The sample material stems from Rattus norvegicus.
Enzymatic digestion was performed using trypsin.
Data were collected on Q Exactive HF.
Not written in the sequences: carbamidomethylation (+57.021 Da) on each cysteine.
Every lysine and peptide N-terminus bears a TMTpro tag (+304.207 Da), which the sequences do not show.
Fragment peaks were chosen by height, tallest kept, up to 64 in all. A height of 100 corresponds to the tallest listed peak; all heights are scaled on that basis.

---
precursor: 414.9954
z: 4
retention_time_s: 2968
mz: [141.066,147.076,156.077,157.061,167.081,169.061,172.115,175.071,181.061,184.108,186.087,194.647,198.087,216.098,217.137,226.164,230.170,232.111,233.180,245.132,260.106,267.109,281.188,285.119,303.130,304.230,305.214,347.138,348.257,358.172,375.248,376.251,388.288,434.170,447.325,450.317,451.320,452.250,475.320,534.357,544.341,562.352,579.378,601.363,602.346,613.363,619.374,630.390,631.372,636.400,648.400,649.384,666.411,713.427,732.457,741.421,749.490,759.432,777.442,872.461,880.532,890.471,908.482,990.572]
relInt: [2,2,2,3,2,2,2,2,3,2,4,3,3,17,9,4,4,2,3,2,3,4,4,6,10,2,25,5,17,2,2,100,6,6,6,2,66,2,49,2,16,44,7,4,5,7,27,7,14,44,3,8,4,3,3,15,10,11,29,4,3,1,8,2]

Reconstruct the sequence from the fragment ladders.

The precursor has m/z 414.9954 and charge 4+, which gives a neutral mass of 1655.952 Da.

The y ladder begins at 19.018 (water plus a proton) and is read from the C-terminus:
y1 451.320: +432.302 = K(+304.21)
y2 579.378: +128.058 = Q
y3 636.400: +57.022 = G
y4 749.490: +113.090 = L/I
y5 880.532: +131.042 = M
MH+ minus the last y ion: 776.43 = unidentified residues

b series | from N-terminus | start H+ (1.007):
b1 376.251: +375.244 = A with the terminal +304.21
b2 475.320: +99.069 = V
b3 562.352: +87.032 = S
b4 649.384: +87.032 = S
b5 777.442: +128.058 = Q
b6 908.482: +131.040 = M

The peptide that matches is AVSSQMIGQK, with a calculated mass of 1655.953 Da. Telling L from I takes more than these masses.

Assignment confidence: 99%
Ions assigned: y1 451.320; y1(2+) 226.164; y2 579.378; y3 636.400; y4 749.490; y4(2+) 375.248; y5 880.532; b1 376.251; b2 475.320; b3 562.352; b4 649.384; b5 777.442; b6 908.482; y3-17 619.374; y4-17 732.457; b3-18 544.341; b4-18 631.372; b5-18 759.432; b6-18 890.471; a1 348.257; a2 447.325; a3 534.357; SS-28 internal 147.076; SS-18 internal 157.061; SS internal 175.071; GQ internal 186.087; SQ-18 internal 198.087; SQ internal 216.098; MI-28 internal 217.137; QM-28 internal 232.111; MI internal 245.132; QM internal 260.106; SSQ-18 internal 285.119; SSQ internal 303.130; SQM internal 347.138; SSQM internal 434.170; tag ion 305.214